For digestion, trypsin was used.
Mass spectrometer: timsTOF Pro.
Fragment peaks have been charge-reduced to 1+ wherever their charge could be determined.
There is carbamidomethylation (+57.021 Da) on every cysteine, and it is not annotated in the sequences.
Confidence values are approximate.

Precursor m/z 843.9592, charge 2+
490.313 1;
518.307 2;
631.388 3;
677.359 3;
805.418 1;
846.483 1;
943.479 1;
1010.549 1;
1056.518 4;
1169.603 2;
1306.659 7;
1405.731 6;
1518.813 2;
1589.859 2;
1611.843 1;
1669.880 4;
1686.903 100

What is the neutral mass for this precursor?
The calculation (m/z − 1.00728) × 2 returns 1685.904 Da.

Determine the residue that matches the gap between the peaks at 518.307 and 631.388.
The separation is 113.081, consistent with leucine or isoleucine (L/I) at residue mass 113.084.

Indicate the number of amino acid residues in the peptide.
Residues: 14.

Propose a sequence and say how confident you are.
1. PAIVHINHQPYLER (secure)

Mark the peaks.
1686.903 precursor | 1306.659 y10 | 1405.731 y11 | 1056.518 y8 | 631.388 b6 | 677.359 y5 | 518.307 b5 | 1169.603 y9 | 1589.859 y13 | 1518.813 y12 | 805.418 y6 | 1010.549 b9 | 490.313 a5

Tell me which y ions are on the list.
y5, y6, y8, y9, y10, y11, y12 and y13.